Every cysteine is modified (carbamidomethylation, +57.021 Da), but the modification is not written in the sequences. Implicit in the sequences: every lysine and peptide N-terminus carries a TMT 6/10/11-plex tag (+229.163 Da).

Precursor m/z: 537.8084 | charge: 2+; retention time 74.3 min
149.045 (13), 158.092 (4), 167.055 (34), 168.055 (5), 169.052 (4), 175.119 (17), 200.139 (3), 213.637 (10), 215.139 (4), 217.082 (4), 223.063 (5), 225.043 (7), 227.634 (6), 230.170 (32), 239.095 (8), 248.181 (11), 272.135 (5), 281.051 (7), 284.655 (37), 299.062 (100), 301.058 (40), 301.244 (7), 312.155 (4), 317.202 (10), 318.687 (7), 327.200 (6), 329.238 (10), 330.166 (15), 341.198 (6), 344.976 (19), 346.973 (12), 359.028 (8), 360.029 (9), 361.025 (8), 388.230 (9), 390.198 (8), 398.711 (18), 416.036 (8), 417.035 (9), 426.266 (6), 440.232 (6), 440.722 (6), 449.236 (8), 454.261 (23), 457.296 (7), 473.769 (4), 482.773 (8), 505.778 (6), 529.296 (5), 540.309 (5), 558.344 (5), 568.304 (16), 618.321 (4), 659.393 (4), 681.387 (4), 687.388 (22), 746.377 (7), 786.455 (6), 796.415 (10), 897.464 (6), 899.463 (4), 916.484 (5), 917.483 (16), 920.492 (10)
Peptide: VQTEVNR
Certainty: probable, 90%
Modifications: only the fixed ones; Chemical formula: C42[13C]4H80N13[15N]O15; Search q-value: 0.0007; Source protein: Golgin-45 (BLZF1, Q9H2G9); Residues the ladder does not order: none
Identified fragments:
y1 175.119
y3 388.230
y5 618.321
y6 746.377
b1 329.238
b2 457.296
b3 558.344
b4 687.388
b5 786.455
y1-NH3 158.092
y2-NH3 272.135
a1 301.244
a4 659.393
p-NH3^2 529.296
intact tag 230.170

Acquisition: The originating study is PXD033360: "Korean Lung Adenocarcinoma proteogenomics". The origin of the sample is Homo sapiens. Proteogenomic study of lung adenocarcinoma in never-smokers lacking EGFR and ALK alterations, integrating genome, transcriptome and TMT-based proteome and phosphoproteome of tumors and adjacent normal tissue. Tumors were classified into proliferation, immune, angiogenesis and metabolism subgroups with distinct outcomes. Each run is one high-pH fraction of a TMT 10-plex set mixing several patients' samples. Sample conditions: material: lung tissue; clinical group: never-smoker lung adenocarcinoma without EGFR or ALK alteration; extract: tryptic peptides, high-pH reversed-phase fraction, global proteome; fraction: 3. The digesting enzyme was trypsin. Precursors were fragmented using HCD; instrument: Q Exactive.